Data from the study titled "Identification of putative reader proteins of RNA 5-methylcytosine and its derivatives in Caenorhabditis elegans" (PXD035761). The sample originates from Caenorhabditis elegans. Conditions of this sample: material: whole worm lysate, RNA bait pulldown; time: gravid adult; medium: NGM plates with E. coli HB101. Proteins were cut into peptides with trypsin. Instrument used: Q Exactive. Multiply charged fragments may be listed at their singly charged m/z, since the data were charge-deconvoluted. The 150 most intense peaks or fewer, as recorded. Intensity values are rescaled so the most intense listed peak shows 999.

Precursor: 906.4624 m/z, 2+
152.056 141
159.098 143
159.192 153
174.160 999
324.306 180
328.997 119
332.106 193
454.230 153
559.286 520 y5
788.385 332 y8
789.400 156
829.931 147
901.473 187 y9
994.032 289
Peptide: SVVDYALYIGATPNNSK - 60%
Observed mass: 1810.910 Da